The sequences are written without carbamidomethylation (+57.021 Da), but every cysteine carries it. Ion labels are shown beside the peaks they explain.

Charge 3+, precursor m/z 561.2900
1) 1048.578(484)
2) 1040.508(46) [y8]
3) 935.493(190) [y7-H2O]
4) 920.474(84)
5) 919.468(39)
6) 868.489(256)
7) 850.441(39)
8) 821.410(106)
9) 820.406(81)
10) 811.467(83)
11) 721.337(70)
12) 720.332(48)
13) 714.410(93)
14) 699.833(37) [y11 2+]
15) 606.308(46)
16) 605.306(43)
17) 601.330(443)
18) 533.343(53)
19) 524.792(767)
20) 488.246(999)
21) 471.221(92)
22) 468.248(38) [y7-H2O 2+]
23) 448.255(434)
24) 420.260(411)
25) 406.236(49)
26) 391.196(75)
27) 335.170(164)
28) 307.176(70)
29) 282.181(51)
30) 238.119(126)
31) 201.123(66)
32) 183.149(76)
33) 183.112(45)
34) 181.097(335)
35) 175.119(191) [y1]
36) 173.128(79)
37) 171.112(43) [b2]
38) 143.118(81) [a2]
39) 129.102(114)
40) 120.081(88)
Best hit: AVIN[Deamidated]DKSYKENIMR, probability 0.25 / something unlisted, probability 0.75
Neutral mass: 1680.848 Da

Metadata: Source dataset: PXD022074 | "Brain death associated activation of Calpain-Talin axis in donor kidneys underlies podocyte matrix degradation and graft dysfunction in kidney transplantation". The sample comes from Homo sapiens. Conditions of this sample: run type: fraction series; material: kidney cortex biopsy, pooled; fraction: gel slice 13. For digestion, trypsin was used. Acquisition instrument: Q Exactive HF.